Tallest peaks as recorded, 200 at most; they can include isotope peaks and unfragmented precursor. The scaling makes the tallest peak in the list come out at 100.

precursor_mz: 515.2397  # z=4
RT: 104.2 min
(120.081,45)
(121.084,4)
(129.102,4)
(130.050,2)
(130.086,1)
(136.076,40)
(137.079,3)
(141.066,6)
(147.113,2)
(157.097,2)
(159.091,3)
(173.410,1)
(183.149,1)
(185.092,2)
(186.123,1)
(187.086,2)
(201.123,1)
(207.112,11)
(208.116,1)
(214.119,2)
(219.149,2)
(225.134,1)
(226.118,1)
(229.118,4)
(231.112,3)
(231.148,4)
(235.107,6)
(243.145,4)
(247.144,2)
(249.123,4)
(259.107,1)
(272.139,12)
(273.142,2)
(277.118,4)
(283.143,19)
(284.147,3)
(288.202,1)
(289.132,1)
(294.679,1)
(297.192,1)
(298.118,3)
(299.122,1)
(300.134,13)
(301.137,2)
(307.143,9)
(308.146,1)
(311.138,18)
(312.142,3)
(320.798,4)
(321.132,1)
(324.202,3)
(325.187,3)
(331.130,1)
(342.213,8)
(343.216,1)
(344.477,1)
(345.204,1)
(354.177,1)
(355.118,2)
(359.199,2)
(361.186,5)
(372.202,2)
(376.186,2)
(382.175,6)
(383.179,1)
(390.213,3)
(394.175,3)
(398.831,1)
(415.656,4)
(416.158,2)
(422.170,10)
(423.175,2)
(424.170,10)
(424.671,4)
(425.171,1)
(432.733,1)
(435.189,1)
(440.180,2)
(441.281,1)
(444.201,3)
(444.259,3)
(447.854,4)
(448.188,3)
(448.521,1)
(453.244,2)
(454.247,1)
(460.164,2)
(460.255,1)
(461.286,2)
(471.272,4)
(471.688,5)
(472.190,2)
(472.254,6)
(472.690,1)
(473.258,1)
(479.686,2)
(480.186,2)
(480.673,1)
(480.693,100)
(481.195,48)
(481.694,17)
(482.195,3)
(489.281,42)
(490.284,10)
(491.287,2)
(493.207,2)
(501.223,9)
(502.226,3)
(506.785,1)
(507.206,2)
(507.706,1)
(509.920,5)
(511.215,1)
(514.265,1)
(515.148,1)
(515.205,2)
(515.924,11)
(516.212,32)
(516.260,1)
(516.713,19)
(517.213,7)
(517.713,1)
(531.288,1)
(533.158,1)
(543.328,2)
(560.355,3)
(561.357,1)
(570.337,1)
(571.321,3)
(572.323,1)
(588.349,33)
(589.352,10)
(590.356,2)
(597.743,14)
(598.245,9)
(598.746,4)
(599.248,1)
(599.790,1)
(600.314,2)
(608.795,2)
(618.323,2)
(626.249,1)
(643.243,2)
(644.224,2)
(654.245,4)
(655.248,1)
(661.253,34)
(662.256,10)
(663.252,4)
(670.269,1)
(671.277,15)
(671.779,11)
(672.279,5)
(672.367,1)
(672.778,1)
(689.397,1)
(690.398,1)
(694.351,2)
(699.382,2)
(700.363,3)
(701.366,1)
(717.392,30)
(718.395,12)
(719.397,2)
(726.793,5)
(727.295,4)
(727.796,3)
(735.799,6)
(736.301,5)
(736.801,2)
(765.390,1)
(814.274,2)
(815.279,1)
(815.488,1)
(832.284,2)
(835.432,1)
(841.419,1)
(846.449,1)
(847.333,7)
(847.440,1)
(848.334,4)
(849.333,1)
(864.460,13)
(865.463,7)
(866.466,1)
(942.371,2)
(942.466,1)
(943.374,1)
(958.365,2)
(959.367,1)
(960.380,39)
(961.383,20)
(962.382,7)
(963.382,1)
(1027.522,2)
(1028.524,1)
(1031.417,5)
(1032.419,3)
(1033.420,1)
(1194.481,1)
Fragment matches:
* 147.113 = y1
* 307.143 = y2
* 444.201 = y3
* 501.223 = y4
* 661.253 = y5
* 331.130 = y5++
* 847.333 = y6
* 424.170 = y6++
* 960.380 = y7
* 480.693 = y7++
* 320.798 = y7+++
* 1031.417 = y8
* 344.477 = y8+++
* 1194.481 = y9
* 597.743 = y9++
* 398.831 = y9+++
* 671.277 = y10++
* 447.854 = y10+++
* 735.799 = y11++
* 243.145 = b2
* 342.213 = b3
* 489.281 = b4
* 588.349 = b5
* 294.679 = b5++
* 717.392 = b6
* 359.199 = b6++
* 864.460 = b7
* 432.733 = b7++
* 1027.522 = b8
* 129.102 = y1-H2O
* 130.086 = y1-NH3
* 289.132 = y2-H2O
* 644.224 = y5-NH3
* 415.656 = y6-NH3++
* 726.793 = y11-H2O++
* 225.134 = b2-H2O
* 226.118 = b2-NH3
* 324.202 = b3-H2O
* 325.187 = b3-NH3
* 471.272 = b4-H2O
* 472.254 = b4-NH3
* 570.337 = b5-H2O
* 571.321 = b5-NH3
* 699.382 = b6-H2O
* 700.363 = b6-NH3
* 846.449 = b7-H2O
* 847.440 = b7-NH3
* 461.286 = a4
* 560.355 = a5
* 689.397 = a6
* 157.097 = int. AP(ox)-CO
* 185.092 = int. AP(ox)
* 186.123 = int. NV-CO
* 201.123 = int. VE-CO
* 207.112 = int. YA-CO
* 214.119 = int. NV
* 219.149 = int. VF-CO
* 229.118 = int. VE
* 235.107 = int. YA
* 247.144 = int. VF
* 249.123 = int. EF-CO
* 259.107 = int. EF-H2O
* 272.139 = int. P(ox)W-CO
* 277.118 = int. EF
* 283.143 = int. FY-CO
* 300.134 = int. P(ox)W
* 311.138 = int. FY
* 355.118 = int. C(cam)GH
* 361.186 = int. NVF
* 376.186 = int. FVE
* 382.175 = int. FYA
* 422.170 = int. EFY-H2O
* 440.180 = int. EFY
* 460.164 = int. P(ox)WC(cam)
* 460.255 = int. NVFV
* 511.215 = int. EFYA
* 515.148 = int. C(cam)GHC(cam)
* 654.245 = int. P(ox)WC(cam)GH
* 814.274 = int. P(ox)WC(cam)GHC(cam)
* 120.081 = imm F
* 136.076 = imm Y
* 159.091 = imm W
* 121.084 = imm F isotope
* 137.079 = imm Y isotope
* 208.116 = int. YA-CO isotope
* 273.142 = int. P(ox)W-CO isotope
* 284.147 = int. FY-CO isotope
* 301.137 = int. P(ox)W isotope
* 308.146 = y2 isotope
* 312.142 = int. FY isotope
* 321.132 = y7+++ isotope
* 343.216 = b3 isotope
* 383.179 = int. FYA isotope
* 416.158 = y6-NH3++ isotope
* 423.175 = int. EFY-H2O isotope
* 424.671 = y6++ isotope
* 425.171 = y6++ 2nd isotope
* 448.188 = y10+++ isotope
* 448.521 = y10+++ 2nd isotope
* 473.258 = b4-NH3 isotope
* 481.195 = y7++ isotope
* 481.694 = y7++ 2nd isotope
* 482.195 = y7++ 3rd isotope
* 490.284 = b4 isotope
* 491.287 = b4 2nd isotope
* 502.226 = y4 isotope
* 561.357 = a5 isotope
* 572.323 = b5-NH3 isotope
* 589.352 = b5 isotope
* 590.356 = b5 2nd isotope
* 598.245 = y9++ isotope
* 598.746 = y9++ 2nd isotope
* 599.248 = y9++ 3rd isotope
* 655.248 = int. P(ox)WC(cam)GH isotope
* 662.256 = y5 isotope
* 671.779 = y10++ isotope
* 672.279 = y10++ 2nd isotope
* 672.778 = y10++ 3rd isotope
* 690.398 = a6 isotope
* 701.366 = b6-NH3 isotope
* 718.395 = b6 isotope
* 719.397 = b6 2nd isotope
* 727.295 = y11-H2O++ isotope
* 727.796 = y11-H2O++ 2nd isotope
* 736.301 = y11++ isotope
* 736.801 = y11++ 2nd isotope
* 815.279 = int. P(ox)WC(cam)GHC(cam) isotope
* 848.334 = y6 isotope
* 849.333 = y6 2nd isotope
* 865.463 = b7 isotope
* 866.466 = b7 2nd isotope
* 961.383 = y7 isotope
* 962.382 = y7 2nd isotope
* 963.382 = y7 3rd isotope
* 1028.524 = b8 isotope
* 1032.419 = y8 isotope
* 1033.420 = y8 2nd isotope
Peptide matches:
  KNVFVEFYAP(ox)WC(cam)GHC(cam)K (highly likely)
Modified residues: oxidation on P10, carbamidomethylation on C12 and carbamidomethylation on C15
Share of listed intensity explained: 85%
Protein match: Protein disulfide-isomerase (P4HB, P07237)
Residues: 386-401
Precursor neutral mass: 2056.930 Da
Order not fixed by the main ion series: K1-N2

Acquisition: The origin of the sample is Homo sapiens. The sample: material: cells; extract: tryptic digest, VVA lectin enrichment (Tn glycopeptides). The proteins were cleaved with trypsin. The measurements used Orbitrap Fusion as the mass spectrometer and HCD for fragmentation.